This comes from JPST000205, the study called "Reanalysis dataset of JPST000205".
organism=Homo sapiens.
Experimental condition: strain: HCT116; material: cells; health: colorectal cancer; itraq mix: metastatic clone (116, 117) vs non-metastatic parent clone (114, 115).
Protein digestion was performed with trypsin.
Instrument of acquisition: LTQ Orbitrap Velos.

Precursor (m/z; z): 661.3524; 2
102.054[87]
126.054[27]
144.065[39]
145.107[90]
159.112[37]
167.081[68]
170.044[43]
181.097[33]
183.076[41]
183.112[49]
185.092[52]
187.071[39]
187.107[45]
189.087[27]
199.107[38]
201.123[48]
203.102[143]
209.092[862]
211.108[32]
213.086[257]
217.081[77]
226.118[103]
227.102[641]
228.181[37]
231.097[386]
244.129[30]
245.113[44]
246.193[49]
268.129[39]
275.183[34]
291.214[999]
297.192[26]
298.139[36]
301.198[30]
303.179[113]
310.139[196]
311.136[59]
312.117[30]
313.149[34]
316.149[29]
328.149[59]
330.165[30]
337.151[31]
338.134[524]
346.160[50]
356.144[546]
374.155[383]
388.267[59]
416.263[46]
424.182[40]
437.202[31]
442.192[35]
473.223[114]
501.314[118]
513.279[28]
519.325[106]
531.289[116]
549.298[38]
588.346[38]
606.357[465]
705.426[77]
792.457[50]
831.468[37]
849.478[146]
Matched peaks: {"y1+ +K(itraq4)": 291.214, "y3+ +EV": 519.325, "y4+ +S": 606.357, "y5+ +V": 705.426, "y6+ +S": 792.457, "y7+ +G": 849.478, "b1+ +(ac)-T": 144.065, "b2+ +T": 245.113, "b3+ +E": 374.155, "b4+ +V": 473.223, "y3-H2O+": 501.314, "y4-H2O+": 588.346, "y7-H2O+": 831.468, "b2-H2O+": 227.102, "b3-H2O+": 356.144, "a3+": 346.160, "SV-CO internal": 159.112, "SV internal": 187.107, "SE-CO internal": 189.087, "TE-CO internal": 203.102, "TE-H2O internal": 213.086, "SE internal": 217.081, "VGS-H2O internal": 226.118, "TE internal": 231.097, "VGS internal": 244.129, "VSE-H2O internal": 298.139, "VSE internal": 316.149, "TEV internal": 330.165, "imm E": 102.054, "cleaved tag": 145.107}
Proposed peptide: (ac)-TTEVGSVSEVK(itraq4)
Confidence: very high, 99%
Chemical formula: C53[13C]3H96N13[15N]O22 | Share of listed intensity explained: 64% | Bond coverage: 9 of 10 | Protein: Band 4.1-like protein 2 (EPB41L2, O43491) | Position in protein: 2-12 | Taxon: Homo sapiens | Measured neutral mass: 1320.690 Da | Residues the ladder does not order: E9-V10